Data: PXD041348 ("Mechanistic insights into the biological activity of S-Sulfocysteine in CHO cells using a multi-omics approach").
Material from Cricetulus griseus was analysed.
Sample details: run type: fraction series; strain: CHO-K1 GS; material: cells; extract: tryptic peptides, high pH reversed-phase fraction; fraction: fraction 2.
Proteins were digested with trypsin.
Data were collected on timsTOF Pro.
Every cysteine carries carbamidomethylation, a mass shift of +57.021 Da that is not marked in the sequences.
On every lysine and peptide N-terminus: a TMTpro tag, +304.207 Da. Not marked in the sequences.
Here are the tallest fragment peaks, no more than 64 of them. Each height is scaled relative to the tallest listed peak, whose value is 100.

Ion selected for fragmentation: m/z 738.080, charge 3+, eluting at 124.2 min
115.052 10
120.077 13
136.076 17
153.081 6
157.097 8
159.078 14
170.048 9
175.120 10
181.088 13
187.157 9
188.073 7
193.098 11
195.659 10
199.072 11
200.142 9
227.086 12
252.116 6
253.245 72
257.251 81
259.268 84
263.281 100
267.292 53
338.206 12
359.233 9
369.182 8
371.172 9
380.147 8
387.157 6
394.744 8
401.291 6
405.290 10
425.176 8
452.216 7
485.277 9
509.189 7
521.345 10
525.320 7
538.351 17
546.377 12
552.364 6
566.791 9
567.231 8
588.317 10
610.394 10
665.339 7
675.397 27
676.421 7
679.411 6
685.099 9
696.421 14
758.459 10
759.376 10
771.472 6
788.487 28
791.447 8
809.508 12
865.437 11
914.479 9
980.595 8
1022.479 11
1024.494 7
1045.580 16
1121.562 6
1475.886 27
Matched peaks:
mz,ion
538.351,y2
675.397,b3
696.421,y4
771.472,b4-NH3
788.487,b4
809.508,y5
1045.580,b6
Suggested sequence: IQELQEESAALSASK
Conf.: highly likely
Chemical formula: C83[13C]14H164N20[15N]4O33
Calculated mass: 2211.2244 Da
Explained intensity: 12%
Bond coverage: 6 of 14
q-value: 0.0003
Protein: Coiled-coil domain containing 170 (Ccdc170, A0A8C2MPS2)
Taxon: Cricetulus griseus